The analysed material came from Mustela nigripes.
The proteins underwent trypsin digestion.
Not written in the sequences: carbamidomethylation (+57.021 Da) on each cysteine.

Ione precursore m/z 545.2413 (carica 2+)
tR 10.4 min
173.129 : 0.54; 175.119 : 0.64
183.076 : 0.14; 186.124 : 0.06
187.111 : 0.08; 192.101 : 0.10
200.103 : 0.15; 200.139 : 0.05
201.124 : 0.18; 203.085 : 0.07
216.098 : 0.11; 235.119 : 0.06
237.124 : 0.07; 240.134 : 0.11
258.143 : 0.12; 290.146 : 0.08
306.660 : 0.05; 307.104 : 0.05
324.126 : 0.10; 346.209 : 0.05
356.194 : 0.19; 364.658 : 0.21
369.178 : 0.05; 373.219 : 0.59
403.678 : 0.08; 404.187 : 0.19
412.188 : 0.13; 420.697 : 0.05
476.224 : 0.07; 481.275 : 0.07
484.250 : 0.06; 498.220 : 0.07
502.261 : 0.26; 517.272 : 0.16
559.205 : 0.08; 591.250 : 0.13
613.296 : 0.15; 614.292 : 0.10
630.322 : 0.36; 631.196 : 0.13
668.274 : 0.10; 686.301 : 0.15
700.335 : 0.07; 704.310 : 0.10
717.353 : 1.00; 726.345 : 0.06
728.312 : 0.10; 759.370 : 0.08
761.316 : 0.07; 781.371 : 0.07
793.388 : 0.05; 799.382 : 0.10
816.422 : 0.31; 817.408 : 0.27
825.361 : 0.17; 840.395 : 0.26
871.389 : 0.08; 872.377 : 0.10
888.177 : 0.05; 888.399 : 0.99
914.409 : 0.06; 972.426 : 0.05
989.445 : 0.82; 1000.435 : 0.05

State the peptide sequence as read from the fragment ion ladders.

With m/z 545.2413 and charge 2+, the precursor has a neutral mass of 1088.468 Da.

y series, C-terminal residue first, counted from water plus a proton (19.018):
y1 175.119: +156.101 = R
y2 290.146: +115.027 = D
y3 476.224: +186.078 = W
y4 591.250: +115.026 = D
y5 728.312: +137.062 = H
y6 825.361: +97.049 = P
Delta (MH+ - last y): 264.11 = a gap that may be T + Y (this step gives no order)

Combined: [264.11 Da]PHDWDR. These steps give only the mass of each gap.

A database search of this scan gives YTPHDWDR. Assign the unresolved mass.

264.11: YT, 264.111 by calculation
The peptide's calculated mass is 1088.468 Da.

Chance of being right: 0.99
Fragment assignments: 175.119 (y_1), 290.146 (y_2), 476.224 (y_3), 591.250 (y_4), 728.312 (y_5), 364.658 (y_5++), 825.361 (y_6), 237.124 (a_2)
Probable co-eluting peptide: EKEETSIVSQEPTR (3+), giving 258.143 (b_2), 373.219 (y_3), 502.261 (y_4), 630.322 (y_5), 704.310 (b_6), 717.353 (y_6), 816.422 (y_7)